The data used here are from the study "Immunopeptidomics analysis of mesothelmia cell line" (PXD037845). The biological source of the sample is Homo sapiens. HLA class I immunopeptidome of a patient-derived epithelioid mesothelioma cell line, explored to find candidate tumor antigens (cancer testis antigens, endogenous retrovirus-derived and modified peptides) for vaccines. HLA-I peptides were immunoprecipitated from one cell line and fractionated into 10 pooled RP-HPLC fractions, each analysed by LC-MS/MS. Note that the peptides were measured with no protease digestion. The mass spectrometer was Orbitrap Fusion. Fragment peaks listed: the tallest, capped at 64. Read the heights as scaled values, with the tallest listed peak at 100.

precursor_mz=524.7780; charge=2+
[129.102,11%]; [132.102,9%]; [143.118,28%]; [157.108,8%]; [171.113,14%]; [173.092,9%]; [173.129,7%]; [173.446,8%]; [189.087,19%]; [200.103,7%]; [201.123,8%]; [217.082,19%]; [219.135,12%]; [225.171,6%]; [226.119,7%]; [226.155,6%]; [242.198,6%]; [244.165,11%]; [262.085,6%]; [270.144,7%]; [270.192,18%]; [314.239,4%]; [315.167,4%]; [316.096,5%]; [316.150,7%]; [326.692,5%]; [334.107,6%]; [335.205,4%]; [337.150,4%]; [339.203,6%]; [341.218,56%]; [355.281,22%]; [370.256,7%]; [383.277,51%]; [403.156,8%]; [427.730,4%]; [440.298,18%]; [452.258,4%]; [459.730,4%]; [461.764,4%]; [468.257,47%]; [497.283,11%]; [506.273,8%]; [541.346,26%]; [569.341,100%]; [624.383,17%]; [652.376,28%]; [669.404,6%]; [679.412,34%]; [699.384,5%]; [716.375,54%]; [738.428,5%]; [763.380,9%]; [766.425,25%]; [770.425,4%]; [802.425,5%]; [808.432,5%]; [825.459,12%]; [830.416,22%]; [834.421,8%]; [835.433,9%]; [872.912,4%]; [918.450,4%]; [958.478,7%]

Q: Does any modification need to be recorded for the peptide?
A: Yes, the peptide carries oxidation on M6.

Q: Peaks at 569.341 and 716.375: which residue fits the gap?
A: The observed gap, 147.034, agrees with the residue mass of methionine (M) with oxidation, 147.035.

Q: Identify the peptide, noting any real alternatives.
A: RLIGEM(ox)NSL
Reliability: 99%

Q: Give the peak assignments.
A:
132.102: y1
201.123: y2-H2O
219.135: y2
242.198: a2
270.192: b2
315.167: y3-H2O
316.096: internal-GEM(ox)-H2O
316.150: y3-NH3
334.107: internal-GEM(ox)
355.281: a3
383.277: b3
440.298: b4
541.346: a5
569.341: b5
652.376: b6-CH4SO
716.375: b6
766.425: b7-CH4SO
802.425: a7
830.416: b7

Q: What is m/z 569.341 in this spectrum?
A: m/z 569.341 = b5; the first 5 residues (RLIGE), charge 1+.

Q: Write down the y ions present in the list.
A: y1 and y2.